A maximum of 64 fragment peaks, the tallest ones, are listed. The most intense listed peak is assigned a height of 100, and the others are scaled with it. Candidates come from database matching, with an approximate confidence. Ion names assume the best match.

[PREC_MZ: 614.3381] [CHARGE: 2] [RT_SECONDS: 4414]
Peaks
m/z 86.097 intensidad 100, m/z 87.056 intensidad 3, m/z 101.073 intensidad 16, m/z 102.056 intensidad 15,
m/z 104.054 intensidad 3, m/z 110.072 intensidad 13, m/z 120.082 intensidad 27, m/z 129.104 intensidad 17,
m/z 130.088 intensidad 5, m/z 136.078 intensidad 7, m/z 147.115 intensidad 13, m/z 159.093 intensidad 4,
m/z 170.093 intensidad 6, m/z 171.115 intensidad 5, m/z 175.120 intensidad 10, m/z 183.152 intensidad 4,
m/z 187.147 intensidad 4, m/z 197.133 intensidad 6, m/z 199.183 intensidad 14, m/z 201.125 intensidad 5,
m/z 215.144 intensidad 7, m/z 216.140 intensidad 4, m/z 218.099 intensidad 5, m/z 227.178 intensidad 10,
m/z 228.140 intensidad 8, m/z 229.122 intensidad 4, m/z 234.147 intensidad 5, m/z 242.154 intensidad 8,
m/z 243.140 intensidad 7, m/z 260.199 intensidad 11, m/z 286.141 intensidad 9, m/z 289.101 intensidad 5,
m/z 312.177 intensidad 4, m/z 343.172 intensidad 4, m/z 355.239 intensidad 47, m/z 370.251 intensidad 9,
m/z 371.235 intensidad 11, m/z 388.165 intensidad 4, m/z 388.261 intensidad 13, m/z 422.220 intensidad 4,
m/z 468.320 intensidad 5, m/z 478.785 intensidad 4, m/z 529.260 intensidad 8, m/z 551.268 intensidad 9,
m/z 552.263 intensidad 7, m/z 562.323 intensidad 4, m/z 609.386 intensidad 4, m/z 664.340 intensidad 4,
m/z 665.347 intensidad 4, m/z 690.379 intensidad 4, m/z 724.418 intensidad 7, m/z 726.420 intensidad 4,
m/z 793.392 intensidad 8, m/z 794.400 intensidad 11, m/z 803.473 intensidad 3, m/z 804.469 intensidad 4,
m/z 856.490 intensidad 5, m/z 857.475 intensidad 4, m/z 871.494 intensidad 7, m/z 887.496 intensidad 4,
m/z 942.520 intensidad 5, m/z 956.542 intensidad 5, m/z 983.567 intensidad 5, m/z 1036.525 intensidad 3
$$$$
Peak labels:
175.12,y1
312.18,y2
609.39,y5
724.42,y6
871.49,y7
942.52,y8
286.14,b3
1036.53,b10-NH3
86.10,L/I immonium
110.07,H immonium
120.08,F immonium
Likeliest peptide: DGLAFN[Deamidated]ALIHR (toss-up, 60%)
Observed mass: 1226.662 Da

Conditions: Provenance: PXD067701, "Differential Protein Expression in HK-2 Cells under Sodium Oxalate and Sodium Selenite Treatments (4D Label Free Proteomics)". The sample analysed here came from Homo sapiens. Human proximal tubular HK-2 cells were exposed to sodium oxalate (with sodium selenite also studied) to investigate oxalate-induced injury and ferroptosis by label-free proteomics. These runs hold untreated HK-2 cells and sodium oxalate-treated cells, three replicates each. Recorded for this sample: strain: HK-2; material: cells; treatment: sodium oxalate. The peptides come from proteins digested with trypsin. Spectra were recorded on Q Exactive using HCD fragmentation.